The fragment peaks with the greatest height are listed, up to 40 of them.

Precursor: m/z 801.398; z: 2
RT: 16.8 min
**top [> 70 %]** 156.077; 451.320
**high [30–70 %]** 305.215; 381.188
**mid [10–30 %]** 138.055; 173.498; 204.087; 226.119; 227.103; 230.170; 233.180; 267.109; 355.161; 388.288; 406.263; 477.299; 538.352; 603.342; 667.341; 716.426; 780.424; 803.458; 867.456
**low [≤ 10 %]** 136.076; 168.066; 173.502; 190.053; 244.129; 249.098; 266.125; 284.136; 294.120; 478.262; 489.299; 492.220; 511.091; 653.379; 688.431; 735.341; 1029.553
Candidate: (+304.21)-TM(+15.99)NISPEQPQH
Confidence in the match: 99%
Modified residues: a TMTpro tag on the N-terminus and oxidation on M2; Chemical formula: C61[13C]7H109N17[15N]2O23S; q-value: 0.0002; Species: Rattus norvegicus
Annotation:
y1: 156.077
y2-H2O: 266.125
y2-NH3: 267.109
y2: 284.136
whole tag: 305.215
internal-PEQ: 355.161
y3: 381.188
b1: 406.263
b2-CH4SO: 489.299
y4-NH3: 492.220
b3-CH4SO: 603.342
b3: 667.341
b4-CH4SO: 716.426
y6: 735.341
b4: 780.424
b5-CH4SO: 803.458
b5: 867.456
b7-CH4SO: 1029.553

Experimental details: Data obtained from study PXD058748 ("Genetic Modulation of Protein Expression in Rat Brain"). The sample comes from Rattus norvegicus. Sample conditions: material: whole brain. The proteins were cleaved with trypsin. Tandem mass spectra were obtained on Orbitrap Fusion by means of HCD fragmentation.